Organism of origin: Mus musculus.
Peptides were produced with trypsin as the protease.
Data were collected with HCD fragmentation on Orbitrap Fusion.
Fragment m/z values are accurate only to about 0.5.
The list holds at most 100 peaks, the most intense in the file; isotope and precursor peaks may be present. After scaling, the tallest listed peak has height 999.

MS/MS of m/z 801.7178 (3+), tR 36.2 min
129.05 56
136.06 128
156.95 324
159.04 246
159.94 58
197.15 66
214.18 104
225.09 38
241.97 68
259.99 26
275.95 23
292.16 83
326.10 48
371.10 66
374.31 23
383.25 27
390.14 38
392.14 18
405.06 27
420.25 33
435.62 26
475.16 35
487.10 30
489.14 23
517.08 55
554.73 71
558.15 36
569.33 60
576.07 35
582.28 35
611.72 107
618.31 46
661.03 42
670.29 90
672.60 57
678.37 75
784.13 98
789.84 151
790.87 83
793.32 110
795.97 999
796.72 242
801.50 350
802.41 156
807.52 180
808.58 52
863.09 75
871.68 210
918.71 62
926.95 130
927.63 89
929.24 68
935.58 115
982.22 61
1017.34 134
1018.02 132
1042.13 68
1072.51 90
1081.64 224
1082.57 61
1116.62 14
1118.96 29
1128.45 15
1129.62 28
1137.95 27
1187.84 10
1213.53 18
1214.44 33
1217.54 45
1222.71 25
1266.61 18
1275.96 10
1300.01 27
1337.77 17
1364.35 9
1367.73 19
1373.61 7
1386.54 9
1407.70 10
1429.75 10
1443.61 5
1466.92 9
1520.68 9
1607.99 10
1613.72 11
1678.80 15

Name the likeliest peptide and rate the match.
QLEYQQFEDDKLSQRSSSSK [secure, 99%]

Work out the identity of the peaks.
[(326.10, "y6(2+)"), (1222.71, "y11"), (611.72, "y11(2+)"), (1613.72, "y14"), (807.52, "y14(2+)"), (871.68, "y15(2+)"), (935.58, "y16(2+)"), (1017.34, "y17(2+)"), (1081.64, "y18(2+)"), (1137.95, "y19(2+)"), (241.97, "b2"), (371.10, "b3"), (1042.13, "b17(2+)"), (129.05, "y1-18"), (1072.51, "y18-18(2+)"), (225.09, "b2-17"), (214.18, "a2"), (795.97, "p-18(3+)"), (136.06, "imm(Y)")]

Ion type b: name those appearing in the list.
b2, b3 and b17.

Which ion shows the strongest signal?
The identity of the m/z 795.97 peak is p-18(3+): the whole peptide after loss of water.

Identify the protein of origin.
Band 4.1-like protein 3 (Epb41l3, Q9WV92), residues 84 to 103 (not unique: other genes encoding it, 1).

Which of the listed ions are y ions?
y6, y11, y14, y15, y16, y17, y18 and y19.